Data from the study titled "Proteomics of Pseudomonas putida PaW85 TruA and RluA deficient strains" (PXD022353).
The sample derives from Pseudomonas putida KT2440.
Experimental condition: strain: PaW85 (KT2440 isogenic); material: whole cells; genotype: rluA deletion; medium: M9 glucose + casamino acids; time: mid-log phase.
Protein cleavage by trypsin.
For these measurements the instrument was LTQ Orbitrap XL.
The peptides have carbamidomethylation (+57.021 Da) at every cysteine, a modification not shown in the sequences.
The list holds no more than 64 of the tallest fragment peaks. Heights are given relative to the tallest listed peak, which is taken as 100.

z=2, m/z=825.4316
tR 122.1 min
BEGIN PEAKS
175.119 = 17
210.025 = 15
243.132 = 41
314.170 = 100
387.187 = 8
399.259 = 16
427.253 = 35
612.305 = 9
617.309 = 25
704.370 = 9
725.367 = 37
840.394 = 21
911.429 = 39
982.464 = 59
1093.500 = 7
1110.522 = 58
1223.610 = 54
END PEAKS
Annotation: 175.119 y1 | 243.132 b2 | 314.170 b3 | 399.259 a4 | 427.253 b4 | 612.305 y11++ | 617.309 b12++ | 704.370 y13++ | 725.367 y6 | 840.394 y7 | 911.429 y8 | 982.464 y9 | 1093.500 y10-NH3 | 1110.522 y10 | 1223.610 y11
Matches: {"LEAILQAADGHNLER": "very high"}
Theoretical neutral mass: 1648.8533 Da | Precursor error: -2.8 ppm | Matched intensity: 96% | Bond coverage: 10 of 14 | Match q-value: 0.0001 | From protein: Energy-dependent translational throttle protein EttA (ettA, Q88Q24) | Protein's organism: Pseudomonas putida | Neutral mass: 1648.849 Da | Residues the ladder does not order: L1-E2, G10-N12, L13-E14